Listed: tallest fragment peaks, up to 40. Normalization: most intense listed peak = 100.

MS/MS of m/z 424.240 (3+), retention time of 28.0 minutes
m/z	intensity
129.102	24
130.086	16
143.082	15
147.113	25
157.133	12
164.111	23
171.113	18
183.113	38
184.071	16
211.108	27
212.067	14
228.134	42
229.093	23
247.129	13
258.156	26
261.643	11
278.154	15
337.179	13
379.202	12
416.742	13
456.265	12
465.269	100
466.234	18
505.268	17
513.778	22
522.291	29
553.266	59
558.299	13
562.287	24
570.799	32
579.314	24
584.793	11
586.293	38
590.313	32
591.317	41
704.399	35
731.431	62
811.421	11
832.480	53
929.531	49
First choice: LNNPTGGWRKK
Reliability: 0.99
PTMs: none | Elemental formula: C56H91N19O15 | Calculated monoisotopic mass: 1269.6942 Da | Share of listed intensity explained: 51% | Backbone bonds with an ion: 6 of 10 | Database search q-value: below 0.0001 | From protein: Large ribosomal subunit protein uL30 (LOC113494180, A0A7E5VIM2) | Location: 227-237 | Species: Trichoplusia ni | Precursor neutral mass: 1269.698 Da | Order not fixed by the main ion series: G6-K10
Marked peaks: [(129.102, "y1-H2O+"), (130.086, "y1-NH3+"), (147.113, "y1+"), (211.108, "b2-NH3+"), (228.134, "b2+"), (229.093, "int. NN"), (416.742, "y7++"), (456.265, "y8-H2O++"), (465.269, "y8++"), (513.778, "y9-NH3++"), (522.291, "y9++"), (570.799, "y10-NH3++"), (579.314, "y10++"), (731.431, "y6+"), (832.480, "y7+"), (929.531, "y8+")]

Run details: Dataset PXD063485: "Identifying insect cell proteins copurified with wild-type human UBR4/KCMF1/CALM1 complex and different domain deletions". Organism: Trichoplusia ni. Sample conditions: strain: High Five cells; material: purified recombinant human UBR4/KCMF1/CALM1 complex with copurified insect proteins; extract: HisTrap affinity and size-exclusion purification. The peptides come from proteins digested with trypsin. Acquired on Orbitrap Exploris 480 with HCD.